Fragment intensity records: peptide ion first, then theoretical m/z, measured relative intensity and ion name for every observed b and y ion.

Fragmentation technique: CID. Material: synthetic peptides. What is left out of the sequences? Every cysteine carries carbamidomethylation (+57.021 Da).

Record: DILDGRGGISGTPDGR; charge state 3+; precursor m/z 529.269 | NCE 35
174.087;0.1 [y3++]
175.119;1.5 [y1+]
222.614;3.5 [y4++]
229.118;20.1 [b2+]
232.140;3.8 [y2+]
273.138;0.6 [y5++]
335.680;0.3 [b6++]
342.202;7.7 [b3+]
345.164;2.7 [y7++]
347.167;1.6 [y3+]
364.190;0.3 [b7++]
392.701;3.3 [b8++]
401.706;1.0 [y8++]
444.220;24.0 [y4+]
449.243;15.2 [b9++]
457.229;5.1 [b4+]
492.759;11.6 [b10++]
514.251;8.0 [b5+]
521.270;5.2 [b11++]
536.778;0.8 [y11++]
545.268;2.5 [y5+]
565.289;9.9 [y12++]
571.794;29.0 [b12++]
602.289;8.1 [y6+]
620.320;1.2 [b13++]
622.803;30.2 [y13++]
670.352;51.9 [b6+]
677.833;3.1 [b14++]
679.345;100.0 [y14++]
689.321;10.4 [y7+]
706.344;0.7 [b15++]
727.373;2.5 [b7+]
735.887;1.0 [y15++]
784.395;2.8 [b8+]
802.405;0.8 [y8+]
859.427;0.5 [y9+]
897.479;7.0 [b9+]
984.511;1.0 [b10+]
1041.532;0.7 [b11+]
1142.580;1.4 [b12+]

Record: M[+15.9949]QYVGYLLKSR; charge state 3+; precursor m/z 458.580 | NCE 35
131.579;0.1 [y2++]
175.119;2.5 [y1+]
252.169;3.2 [y4++]
262.151;5.0 [y2+]
276.101;13.3 [b2+]
308.711;13.2 [y5++]
390.242;16.0 [y6++]
390.246;16.0 [y3+]
418.753;79.0 [y7++]
468.287;35.4 [y8++]
503.330;18.8 [y4+]
538.233;3.5 [b4+]
549.819;100.0 [y9++]
556.794;2.1 [b9++]
595.254;4.0 [b5+]
600.310;2.7 [b10++]
613.848;14.9 [y10++]
616.414;5.3 [y5+]
758.318;3.9 [b6+]
779.477;0.5 [y6+]
836.499;5.4 [y7+]
871.402;2.2 [b7+]
935.567;0.4 [y8+]
984.486;0.2 [b8+]

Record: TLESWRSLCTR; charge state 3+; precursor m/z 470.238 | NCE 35
138.587;0.1 [y2++]
175.119;0.8 [y1+]
215.139;13.0 [b2+]
218.602;0.2 [y3++]
275.144;0.3 [y4++]
276.167;5.0 [y2+]
344.182;2.1 [b3+]
387.201;1.4 [b6++]
396.711;2.1 [y6++]
430.717;0.9 [b7++]
431.214;2.1 [b4+]
436.197;4.5 [y3+]
487.259;1.4 [b8++]
489.751;5.1 [y7++]
533.267;14.3 [y8++]
549.281;1.0 [y4+]
567.274;8.2 [b9++]
597.788;100.0 [y9++]
617.293;0.7 [b5+]
617.798;0.7 [b10++]
636.313;1.4 [y5+]
654.330;5.2 [y10++]
773.394;0.4 [b6+]
792.414;1.2 [y6+]
860.426;0.1 [b7+]

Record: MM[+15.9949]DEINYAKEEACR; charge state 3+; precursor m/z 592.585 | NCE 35
175.119;0.4 [y1+]
268.118;0.1 [y4++]
279.083;5.3 [b2+]
332.640;0.2 [y5++]
335.150;1.0 [y2+]
394.110;2.1 [b3+]
396.687;3.0 [y6++]
406.187;3.3 [y3+]
432.206;2.9 [y7++]
513.737;3.5 [y8++]
523.153;2.1 [b4+]
535.229;4.8 [y4+]
556.741;2.1 [b9++]
570.759;6.8 [y9++]
621.263;0.9 [b10++]
627.301;13.0 [y10++]
636.237;1.2 [b5+]
664.272;7.6 [y5+]
685.784;1.2 [b11++]
691.822;11.3 [y11++]
721.302;0.5 [b12++]
749.336;100.0 [y12++]
750.280;15.2 [b6+]
792.367;5.5 [y6+]
801.318;0.1 [b13++]
822.853;39.9 [y13++]
863.404;1.7 [y7+]
913.343;1.3 [b7+]
984.380;1.6 [b8+]
1026.467;0.8 [y8+]
1112.475;0.2 [b9+]
1140.510;0.6 [y9+]
1241.518;0.1 [b10+]
1253.594;0.2 [y10+]
1441.597;0.1 [b12+]

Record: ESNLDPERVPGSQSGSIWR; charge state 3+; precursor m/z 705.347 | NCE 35
217.082;0.4 [b2+]
281.161;0.5 [y4++]
331.125;3.3 [b3+]
361.198;1.8 [y2+]
417.217;1.9 [y7++]
444.209;6.2 [b4+]
471.220;1.2 [b8++]
474.282;1.6 [y3+]
489.244;0.9 [y9++]
520.754;3.7 [b9++]
537.770;49.5 [y10++]
559.236;16.4 [b5+]
561.314;4.1 [y4+]
569.280;6.1 [b10++]
587.304;3.7 [y11++]
597.791;4.9 [b11++]
618.336;12.0 [y5+]
641.307;10.0 [b12++]
656.289;3.4 [b6+]
665.355;7.3 [y12++]
705.336;0.1 [b13++]
705.368;0.1 [y6+]
729.876;3.7 [y13++]
748.852;5.5 [b14++]
777.363;3.4 [b15++]
778.402;100.0 [y14++]
785.331;1.9 [b7+]
833.426;10.2 [y7+]
877.421;5.7 [b17++]
892.458;10.0 [y16++]
920.458;24.9 [y8+]
941.432;2.5 [b8+]
949.479;10.6 [y17++]
970.461;1.9 [b18++]
977.480;4.0 [y9+]
992.995;4.2 [y18++]
1040.501;10.9 [b9+]
1074.533;12.7 [y10+]
1137.553;0.6 [b10+]
1173.601;0.9 [y11+]
1194.575;0.4 [b11+]
1281.607;1.4 [b12+]
1329.702;0.1 [y12+]

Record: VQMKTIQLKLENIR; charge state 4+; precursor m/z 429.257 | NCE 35
175.119;1.7 [y1+]
228.134;39.2 [b2+]
244.138;1.5 [b4++]
258.161;6.3 [y6+++]
266.148;1.0 [y4++]
288.203;1.7 [y2+]
322.690;3.7 [y5++]
338.542;5.9 [y8+++]
351.204;5.6 [b6++]
357.551;1.1 [b9+++]
359.175;3.5 [b3+]
376.236;4.2 [y9+++]
386.737;4.3 [y6++]
395.246;2.3 [b10+++]
402.246;8.5 [y3+]
409.919;2.8 [y10+++]
415.234;3.5 [b7++]
438.260;0.2 [b11+++]
443.279;14.0 [y7++]
452.617;20.6 [y11+++]
471.776;0.9 [b8++]
476.274;0.2 [b12+++]
487.270;4.5 [b4+]
507.309;22.5 [y8++]
531.289;3.7 [y4+]
535.823;1.6 [b9++]
538.984;100.0 [y13+++]
563.851;8.7 [y9++]
588.317;3.5 [b5+]
614.375;41.1 [y10++]
644.373;7.1 [y5+]
678.422;9.9 [y11++]
701.401;1.0 [b6+]
772.468;1.4 [y6+]
829.460;0.2 [b7+]
885.552;0.3 [y7+]
942.544;0.3 [b8+]
1126.694;0.1 [y9+]

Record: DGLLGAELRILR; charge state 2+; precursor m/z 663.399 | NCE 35
286.140;2.6 [b3+]
288.203;0.6 [y2+]
399.224;0.3 [b4+]
400.261;0.3 [y6++]
401.287;1.4 [y3+]
435.780;0.4 [y7++]
456.245;0.3 [b5+]
463.259;0.1 [b9++]
464.290;1.5 [y8++]
519.801;0.1 [b10++]
520.832;2.2 [y9++]
527.282;0.4 [b6+]
557.388;0.4 [y4+]
576.343;0.2 [b11++]
577.374;1.0 [y10++]
605.885;100.0 [y11++]
656.325;0.1 [b7+]
670.472;2.0 [y5+]
769.409;0.1 [b8+]
799.515;0.5 [y6+]
870.552;0.4 [y7+]
925.510;1.2 [b9+]
927.573;1.7 [y8+]
1038.594;1.2 [b10+]
1040.657;0.5 [y9+]
1151.678;6.2 [b11+]
1153.742;0.1 [y10+]

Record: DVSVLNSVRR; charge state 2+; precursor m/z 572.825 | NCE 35
175.119;4.6 [y1+]
215.103;2.5 [b2+]
302.135;2.9 [b3+]
316.185;1.0 [y5++]
331.220;0.5 [y2+]
372.727;1.9 [y6++]
401.203;4.3 [b4+]
422.262;2.1 [y7++]
430.288;0.7 [y3+]
465.778;6.1 [y8++]
514.287;2.3 [b5+]
515.312;100.0 [y9++]
517.320;1.5 [y4+]
628.330;0.5 [b6+]
631.363;2.0 [y5+]
715.362;0.3 [b7+]
744.448;1.8 [y6+]
814.430;0.1 [b8+]
843.516;0.4 [y7+]
930.548;0.5 [y8+]
970.532;7.4 [b9+]
1029.616;0.1 [y9+]

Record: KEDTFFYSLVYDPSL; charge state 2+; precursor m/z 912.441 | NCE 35
258.145;0.1 [b2+]
316.187;51.6 [y3+]
373.172;1.7 [b3+]
431.214;27.2 [y4+]
466.213;0.7 [b7++]
474.219;0.9 [b4+]
509.729;0.5 [b8++]
566.271;0.7 [b9++]
594.277;33.7 [y5+]
615.806;2.7 [b10++]
621.288;11.2 [b5+]
693.345;38.3 [y6+]
697.337;1.0 [b11++]
754.851;4.8 [b12++]
768.356;24.9 [b6+]
803.377;4.7 [b13++]
806.429;14.4 [y7+]
846.893;30.3 [b14++]
893.461;31.9 [y8+]
931.420;41.4 [b7+]
1018.452;17.6 [b8+]
1056.525;22.1 [y9+]
1131.536;66.3 [b9+]
1203.593;12.8 [y10+]
1230.604;100.0 [b10+]
1350.662;1.9 [y11+]
1393.667;55.5 [b11+]
1451.709;0.5 [y12+]
1508.694;82.3 [b12+]
1566.736;0.6 [y13+]
1605.747;0.3 [b13+]
1692.779;0.2 [b14+]
1695.779;0.1 [y14+]